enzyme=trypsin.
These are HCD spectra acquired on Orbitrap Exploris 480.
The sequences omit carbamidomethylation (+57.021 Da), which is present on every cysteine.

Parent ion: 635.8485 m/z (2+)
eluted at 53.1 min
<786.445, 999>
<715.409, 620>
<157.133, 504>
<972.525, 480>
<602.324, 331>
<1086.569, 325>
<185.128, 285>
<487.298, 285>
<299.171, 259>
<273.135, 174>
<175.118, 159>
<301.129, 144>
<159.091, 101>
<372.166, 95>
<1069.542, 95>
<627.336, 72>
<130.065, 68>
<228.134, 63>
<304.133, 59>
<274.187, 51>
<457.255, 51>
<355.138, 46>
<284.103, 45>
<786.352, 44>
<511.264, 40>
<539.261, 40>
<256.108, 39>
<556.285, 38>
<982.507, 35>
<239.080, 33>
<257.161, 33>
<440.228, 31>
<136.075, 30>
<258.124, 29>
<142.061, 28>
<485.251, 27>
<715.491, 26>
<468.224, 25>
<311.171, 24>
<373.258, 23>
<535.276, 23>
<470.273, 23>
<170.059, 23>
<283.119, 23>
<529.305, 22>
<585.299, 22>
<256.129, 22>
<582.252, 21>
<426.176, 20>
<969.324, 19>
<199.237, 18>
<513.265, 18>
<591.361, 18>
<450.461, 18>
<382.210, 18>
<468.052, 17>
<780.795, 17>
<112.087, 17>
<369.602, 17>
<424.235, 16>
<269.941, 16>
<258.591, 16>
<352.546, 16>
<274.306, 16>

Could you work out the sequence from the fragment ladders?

The precursor ion (m/z 635.8485, charge 2+) has a neutral mass of 1269.682 Da.

y-ion ladder, read starting at the C-terminus, from H2O plus a proton (19.018):
y1 175.118: +156.100 = R
y2 274.187: +99.069 = V
y3 373.258: +99.071 = V
y4 487.298: +114.040 = N
y5 602.324: +115.026 = D
y6 715.409: +113.085 = L/I
y7 786.445: +71.036 = A
y8 972.525: +186.080 = W
y9 1086.569: +114.044 = N
Mass difference, last y ion to MH+: 184.12 = a gap (could be A + L/I, in either order)

b ladder, starting at 1.007 for a proton, read from the N-terminus:
b2 185.128: +184.121 = a gap (could be A + L/I, in either order)
b3 299.171: +114.043 = N
b4 485.251: +186.080 = W
b5 556.285: +71.034 = A

The steps fix <184.121>NWALDNVVR, where a mass stands for residues that they leave open. L stands for leucine or isoleucine, which have the same mass.

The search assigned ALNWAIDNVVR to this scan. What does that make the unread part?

184.121: AL, 184.121 by calculation
Total: 1269.683 Da calculated, 1269.682 Da from the precursor.

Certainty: 0.99
Peaks accounted for:
immonium R-NH3 112.087
a(2) 157.133
immonium W 159.091
y(1) 175.118
b(2) 185.128
internal LN 228.134
y(2)-NH3 257.161
internal WA 258.124
internal NW-CO 273.135
y(2) 274.187
b(3) 299.171
internal NW 301.129
internal NWA 372.166
y(3) 373.258
a(4) 457.255
b(4)-NH3 468.224
y(4)-NH3 470.273
b(4) 485.251
y(4) 487.298
y(9)-NH3^2+ 535.276
b(5)-NH3 539.261
b(5) 556.285
y(5)-NH3 585.299
y(5) 602.324
precursor-NH3^2+ 627.336
y(6) 715.409
y(7) 786.445
y(8) 972.525
y(9)-NH3 1069.542
y(9) 1086.569